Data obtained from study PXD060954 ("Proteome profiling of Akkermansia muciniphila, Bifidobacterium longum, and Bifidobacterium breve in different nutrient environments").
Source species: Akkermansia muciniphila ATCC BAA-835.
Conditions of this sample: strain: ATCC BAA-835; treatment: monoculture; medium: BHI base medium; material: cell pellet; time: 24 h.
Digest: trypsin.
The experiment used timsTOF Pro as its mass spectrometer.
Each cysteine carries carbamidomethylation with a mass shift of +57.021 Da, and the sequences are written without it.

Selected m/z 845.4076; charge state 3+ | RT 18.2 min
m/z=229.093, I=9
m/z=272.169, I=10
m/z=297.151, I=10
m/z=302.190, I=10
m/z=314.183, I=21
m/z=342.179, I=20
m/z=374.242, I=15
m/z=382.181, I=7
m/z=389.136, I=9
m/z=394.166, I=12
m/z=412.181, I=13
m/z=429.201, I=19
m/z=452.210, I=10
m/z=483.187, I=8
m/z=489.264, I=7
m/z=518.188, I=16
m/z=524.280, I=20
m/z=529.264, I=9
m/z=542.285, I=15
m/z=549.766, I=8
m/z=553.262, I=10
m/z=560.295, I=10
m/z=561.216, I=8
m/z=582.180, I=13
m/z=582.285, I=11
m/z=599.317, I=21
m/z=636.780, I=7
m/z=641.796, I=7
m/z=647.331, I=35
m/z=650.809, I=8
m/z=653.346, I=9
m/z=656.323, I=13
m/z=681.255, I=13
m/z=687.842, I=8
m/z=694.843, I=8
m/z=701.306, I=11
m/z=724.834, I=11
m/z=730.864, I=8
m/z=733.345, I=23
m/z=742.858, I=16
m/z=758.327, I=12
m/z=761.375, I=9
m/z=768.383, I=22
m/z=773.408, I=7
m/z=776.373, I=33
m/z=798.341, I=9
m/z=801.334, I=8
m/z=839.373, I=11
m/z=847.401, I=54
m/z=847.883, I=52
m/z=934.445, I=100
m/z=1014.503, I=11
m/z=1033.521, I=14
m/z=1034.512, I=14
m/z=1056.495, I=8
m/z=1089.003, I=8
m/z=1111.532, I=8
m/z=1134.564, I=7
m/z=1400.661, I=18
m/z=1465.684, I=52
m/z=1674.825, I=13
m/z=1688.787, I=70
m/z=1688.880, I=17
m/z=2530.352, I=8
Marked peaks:
374.242 y3 +LNK
489.264 y4 +D
560.295 y5 +A
647.331 y6 +S
776.373 y7 +E
847.401 y8 +A
934.445 y9 +S
1033.521 y10 +V
1134.564 y11 +T
229.093 b3 +GGN
342.179 b4 +I
429.201 b5 +S
542.285 b6 +L
599.317 b7 +G
1014.503 b11
1400.661 b15
412.181 b5-NH3
524.280 b6-H2O
582.285 b7-NH3
314.183 a4
Best hit: GGNISLGDNSVLDGTTVSAESADLNK
Probability: 99%
Calculated mass: 2533.2144 Da
Intensity explained: 43%
Cleavages seen: 15 of 25
From protein: Outer membrane autotransporter barrel domain protein (Amuc_0687, B2UPY9)
Residues: 290-315
Protein's organism: Akkermansia muciniphila
Neutral mass: 2533.201 Da